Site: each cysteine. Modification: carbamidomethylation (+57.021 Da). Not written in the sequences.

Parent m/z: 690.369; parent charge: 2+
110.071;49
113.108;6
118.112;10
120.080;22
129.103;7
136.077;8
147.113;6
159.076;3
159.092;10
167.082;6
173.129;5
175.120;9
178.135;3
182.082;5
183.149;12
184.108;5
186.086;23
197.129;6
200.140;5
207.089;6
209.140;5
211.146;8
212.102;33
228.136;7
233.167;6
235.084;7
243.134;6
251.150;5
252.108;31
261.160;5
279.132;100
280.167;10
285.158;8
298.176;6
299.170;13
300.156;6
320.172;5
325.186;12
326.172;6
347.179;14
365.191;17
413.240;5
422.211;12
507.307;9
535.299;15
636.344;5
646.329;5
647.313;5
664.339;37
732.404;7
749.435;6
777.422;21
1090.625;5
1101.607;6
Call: HNLGLELPNLPY, probability 0.99
Modified residues: none | Bonds covered: 8 of 11 | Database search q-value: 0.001 | Observed mass: 1378.723 Da | Specificity: one end was not made by the enzyme
Annotated peaks: 110.071 [imm. H]; 136.077 [imm. Y]; 182.082 [y1]; 184.108 [int PN-CO]; 212.102 [int PN]; 235.084 [b2-NH3]; 243.134 [int LE]; 252.108 [b2]; 279.132 [y2]; 300.156 [int GLE]; 325.186 [int LPN]; 347.179 [b3-H2O]; 365.191 [b3]; 413.240 [int LGLE]; 422.211 [b4]; 535.299 [b5]; 636.344 [a6]; 646.329 [b6-H2O]; 647.313 [b6-NH3]; 664.339 [b6]; 777.422 [b7]; 1101.607 [b10]

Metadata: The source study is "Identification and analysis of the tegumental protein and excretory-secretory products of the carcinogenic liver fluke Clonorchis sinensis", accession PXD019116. The study covers Rattus norvegicus and Clonorchis sinensis. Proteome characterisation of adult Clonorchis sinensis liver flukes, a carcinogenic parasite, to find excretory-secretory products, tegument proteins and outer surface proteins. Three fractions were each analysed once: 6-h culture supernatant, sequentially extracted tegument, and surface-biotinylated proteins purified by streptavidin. Experimental condition: time: adult stage. The digesting enzyme was trypsin. Mass spectrometer used: LTQ Orbitrap Elite.